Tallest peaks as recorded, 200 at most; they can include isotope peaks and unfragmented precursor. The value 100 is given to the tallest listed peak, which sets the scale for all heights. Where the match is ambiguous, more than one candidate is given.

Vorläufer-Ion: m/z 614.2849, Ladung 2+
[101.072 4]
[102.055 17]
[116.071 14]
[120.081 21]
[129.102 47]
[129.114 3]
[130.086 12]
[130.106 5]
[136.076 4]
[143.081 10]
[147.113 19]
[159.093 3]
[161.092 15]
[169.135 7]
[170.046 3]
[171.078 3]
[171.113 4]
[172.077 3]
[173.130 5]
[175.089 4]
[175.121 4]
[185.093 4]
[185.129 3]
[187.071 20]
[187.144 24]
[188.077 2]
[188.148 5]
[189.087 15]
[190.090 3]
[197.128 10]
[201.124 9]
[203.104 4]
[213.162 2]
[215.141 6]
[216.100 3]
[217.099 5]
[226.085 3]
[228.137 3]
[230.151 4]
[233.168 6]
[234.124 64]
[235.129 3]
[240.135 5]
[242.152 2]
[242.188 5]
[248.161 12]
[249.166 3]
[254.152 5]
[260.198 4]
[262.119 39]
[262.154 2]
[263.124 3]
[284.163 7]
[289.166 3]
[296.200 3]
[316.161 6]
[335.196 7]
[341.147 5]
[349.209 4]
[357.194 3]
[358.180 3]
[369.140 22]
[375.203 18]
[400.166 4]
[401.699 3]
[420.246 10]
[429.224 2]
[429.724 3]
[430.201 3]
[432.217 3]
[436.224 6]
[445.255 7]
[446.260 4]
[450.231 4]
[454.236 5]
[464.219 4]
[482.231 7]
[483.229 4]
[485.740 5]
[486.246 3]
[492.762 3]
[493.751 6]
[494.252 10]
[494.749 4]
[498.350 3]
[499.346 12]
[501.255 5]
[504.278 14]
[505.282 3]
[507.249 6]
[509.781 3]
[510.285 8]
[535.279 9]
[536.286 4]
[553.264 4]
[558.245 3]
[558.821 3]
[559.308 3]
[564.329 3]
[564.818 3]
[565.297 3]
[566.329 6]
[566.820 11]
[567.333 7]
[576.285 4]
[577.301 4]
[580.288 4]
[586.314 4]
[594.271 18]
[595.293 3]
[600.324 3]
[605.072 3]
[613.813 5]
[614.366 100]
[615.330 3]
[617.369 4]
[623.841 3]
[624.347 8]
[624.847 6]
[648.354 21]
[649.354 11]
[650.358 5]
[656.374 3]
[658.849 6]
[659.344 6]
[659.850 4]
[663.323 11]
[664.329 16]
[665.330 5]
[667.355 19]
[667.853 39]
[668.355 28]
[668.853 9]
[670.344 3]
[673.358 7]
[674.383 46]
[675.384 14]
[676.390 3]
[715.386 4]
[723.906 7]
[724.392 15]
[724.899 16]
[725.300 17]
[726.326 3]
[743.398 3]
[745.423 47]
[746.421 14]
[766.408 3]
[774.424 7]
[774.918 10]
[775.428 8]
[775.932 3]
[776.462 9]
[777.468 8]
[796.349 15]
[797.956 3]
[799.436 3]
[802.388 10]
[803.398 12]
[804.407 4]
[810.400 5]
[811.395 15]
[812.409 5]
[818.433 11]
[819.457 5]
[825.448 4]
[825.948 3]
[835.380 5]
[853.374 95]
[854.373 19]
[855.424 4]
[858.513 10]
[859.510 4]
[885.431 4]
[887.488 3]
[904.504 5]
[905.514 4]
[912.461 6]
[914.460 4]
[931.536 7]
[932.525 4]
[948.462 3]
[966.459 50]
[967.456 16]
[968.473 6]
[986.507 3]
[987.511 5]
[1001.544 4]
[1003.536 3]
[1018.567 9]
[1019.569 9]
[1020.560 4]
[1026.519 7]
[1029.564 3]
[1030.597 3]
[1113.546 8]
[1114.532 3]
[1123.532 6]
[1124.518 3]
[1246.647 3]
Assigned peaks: 147.113 = y1 +K | 335.196 = y3 +TS | 507.249 = y5 +GD | 594.271 = y6 +S | 725.300 = y7 +M | 796.349 = y8 +A | 853.374 = y9 +G | 966.459 = y10 +I | 1113.546 = y11 +F | 262.119 = b2 +NF | 375.203 = b3 +I | 432.217 = b4 +G | 129.102 = y1-H2O | 130.086 = y1-NH3 | 948.462 = y10-H2O | 357.194 = b3-H2O | 358.180 = b3-NH3 | 234.124 = a2 | 242.152 = int. IGA | 120.081 = imm F | 130.106 = y1-H2O isotope | 235.129 = a2 isotope | 263.124 = b2 isotope | 854.373 = y9 isotope | 967.456 = y10 isotope
Peptide: NFIGAMSGDTSK
Certainty: 90%
Not ruled out: none
Formula: C51H82N14O19S; Precursor mass error: -4.0 ppm; Explained intensity: 28%; Bonds covered: 9 of 11; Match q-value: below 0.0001; Precursor neutral mass: 1226.555 Da; Residues the ladder does not order: G8-D9, T10-S11

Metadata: Species in the dataset: Cellulophaga lytica and Pseudosulfitobacter pseudonitzschiae. The sample: material: cells from agar colonies; medium: RMAR agar (1.2% agar). Digestion protease: trypsin. Precursors were fragmented using HCD; instrument: Orbitrap Exploris 480.